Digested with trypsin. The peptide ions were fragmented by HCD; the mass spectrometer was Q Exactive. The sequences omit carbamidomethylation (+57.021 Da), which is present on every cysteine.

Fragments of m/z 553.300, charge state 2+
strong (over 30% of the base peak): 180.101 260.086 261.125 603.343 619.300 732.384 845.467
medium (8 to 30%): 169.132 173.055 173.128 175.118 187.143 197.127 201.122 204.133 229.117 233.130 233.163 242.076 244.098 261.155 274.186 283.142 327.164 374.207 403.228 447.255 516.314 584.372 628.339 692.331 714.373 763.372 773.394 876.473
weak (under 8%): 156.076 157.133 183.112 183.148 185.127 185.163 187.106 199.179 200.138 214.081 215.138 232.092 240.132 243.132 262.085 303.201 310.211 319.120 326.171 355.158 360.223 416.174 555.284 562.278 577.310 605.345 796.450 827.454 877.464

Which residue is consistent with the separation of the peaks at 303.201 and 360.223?
A residue mass of 57.021, that of glycine (G), matches the observed gap of 57.022.

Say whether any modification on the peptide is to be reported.
Yes, report oxidation on M2.

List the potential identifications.
LM[+15.9949]LIGDSGVGK (confidence 0.99)

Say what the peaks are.
187.106,y2-NH3
197.127,b2-CH4SO
204.133,y2
233.130,a2
242.076,int. GDS-H2O
260.086,int. GDS
261.125,b2
303.201,y3
310.211,b3-CH4SO
360.223,y4
374.207,b3
447.255,y5
562.278,y6
619.300,y7
714.373,y8-H2O
732.384,y8
827.454,y9-H2O
845.467,y9

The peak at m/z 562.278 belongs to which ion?
m/z 562.278 represents y6, namely the last 6 residues (DSGVGK), charge 1+.

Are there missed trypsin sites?
Zero.

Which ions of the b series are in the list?
b2 and b3.